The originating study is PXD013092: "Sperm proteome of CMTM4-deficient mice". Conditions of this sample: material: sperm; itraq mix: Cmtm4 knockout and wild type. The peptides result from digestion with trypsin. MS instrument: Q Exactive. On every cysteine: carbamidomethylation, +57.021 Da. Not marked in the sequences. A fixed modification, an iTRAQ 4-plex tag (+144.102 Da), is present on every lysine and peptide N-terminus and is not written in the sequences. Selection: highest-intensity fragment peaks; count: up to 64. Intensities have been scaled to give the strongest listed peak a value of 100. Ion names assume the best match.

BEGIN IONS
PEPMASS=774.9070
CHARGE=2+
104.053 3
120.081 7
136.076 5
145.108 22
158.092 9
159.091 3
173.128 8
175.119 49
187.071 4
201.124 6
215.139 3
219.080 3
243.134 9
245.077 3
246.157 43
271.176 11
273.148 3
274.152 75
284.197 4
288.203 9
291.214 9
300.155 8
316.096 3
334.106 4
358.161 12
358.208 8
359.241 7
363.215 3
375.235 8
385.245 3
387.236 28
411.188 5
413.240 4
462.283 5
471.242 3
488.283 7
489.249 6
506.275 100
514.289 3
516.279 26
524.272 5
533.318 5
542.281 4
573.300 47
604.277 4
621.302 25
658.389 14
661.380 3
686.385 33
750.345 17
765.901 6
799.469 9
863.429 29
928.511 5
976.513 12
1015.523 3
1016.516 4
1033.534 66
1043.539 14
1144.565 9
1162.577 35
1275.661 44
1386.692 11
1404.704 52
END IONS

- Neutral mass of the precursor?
  By the relation M = (m/z − 1.00728) × 2, M is 1547.799 Da.

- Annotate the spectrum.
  [(175.119, "y1 +R"), (288.203, "y2 +I"), (375.235, "y3 +S"), (506.275, "y4 +M"), (621.302, "y5 +D"), (750.345, "y6 +E"), (863.429, "y7 +L"), (976.513, "y8 +L"), (1033.534, "y9 +G"), (1162.577, "y10 +E"), (1275.661, "y11 +L"), (274.152, "b1 +E"), (387.236, "b2 +L"), (516.279, "b3 +E"), (573.300, "b4 +G"), (686.385, "b5 +L"), (799.469, "b6 +L"), (928.511, "b7 +E"), (1043.539, "b8 +D"), (158.092, "y1-NH3"), (271.176, "y2-NH3"), (358.208, "y3-NH3"), (489.249, "y4-NH3"), (604.277, "y5-NH3"), (1015.523, "y9-H2O"), (1016.516, "y9-NH3"), (1144.565, "y10-H2O"), (246.157, "a1"), (359.241, "a2"), (488.283, "a3"), (658.389, "a5"), (765.901, "precursor-H2O^2"), (173.128, "internal SI-CO"), (187.071, "internal EG"), (201.124, "internal SI"), (215.139, "internal LE-CO"), (219.080, "internal MS"), (243.134, "internal LE"), (245.077, "internal ED"), (284.197, "internal GLL"), (300.155, "internal LEG"), (316.096, "internal DMS-H2O"), (334.106, "internal DMS"), (358.161, "internal LED"), (413.240, "internal LEGL"), (471.242, "internal LLED"), (104.053, "imm. M"), (145.108, "intact tag")]

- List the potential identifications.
  ELEGLLEDMSIR
Match probability: 0.99